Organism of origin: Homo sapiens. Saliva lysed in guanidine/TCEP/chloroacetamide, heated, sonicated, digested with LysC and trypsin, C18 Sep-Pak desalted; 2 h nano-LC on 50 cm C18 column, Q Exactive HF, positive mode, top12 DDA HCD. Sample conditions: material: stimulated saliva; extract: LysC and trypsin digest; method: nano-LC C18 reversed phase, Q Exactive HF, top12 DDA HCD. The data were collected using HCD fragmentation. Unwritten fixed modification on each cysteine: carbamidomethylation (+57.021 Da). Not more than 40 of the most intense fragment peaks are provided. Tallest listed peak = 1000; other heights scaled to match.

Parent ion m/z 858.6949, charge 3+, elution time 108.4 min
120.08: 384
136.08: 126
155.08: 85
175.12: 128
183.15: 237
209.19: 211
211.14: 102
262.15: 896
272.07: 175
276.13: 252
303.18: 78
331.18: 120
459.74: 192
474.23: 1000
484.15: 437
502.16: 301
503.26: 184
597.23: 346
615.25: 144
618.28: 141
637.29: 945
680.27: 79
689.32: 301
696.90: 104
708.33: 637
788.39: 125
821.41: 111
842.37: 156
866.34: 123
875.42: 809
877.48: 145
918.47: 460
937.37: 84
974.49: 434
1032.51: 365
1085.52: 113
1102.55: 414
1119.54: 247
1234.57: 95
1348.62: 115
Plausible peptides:
1) AGFMSGEADACQNDSGGPLAYPDSR at M+1 (confidence 0.90)
Monoisotopic mass: 2572.0595 Da
Bond coverage: 15 of 24
Precursor neutral mass: 2573.063 Da (M+1 peak)
Order taken from the database: A1-F3, M4-E7, A8-D9, C11-Q12, P22-D23
Peak annotations:
* 120.08 = F immonium
* 136.08 = Y immonium
* 155.08 = int. GP
* 175.12 = y1
* 183.15 = int. PL-CO
* 211.14 = int. PL
* 262.15 = y2
* 276.13 = b3
* 459.74 = y8(2+)
* 474.23 = y4
* 637.29 = y5
* 680.27 = b7
* 708.33 = y6
* 821.41 = y7
* 866.34 = b9
* 918.47 = y8
* 937.37 = b10
* 1032.51 = y10
* 1119.54 = y11
* 1234.57 = y12
* 1348.62 = y13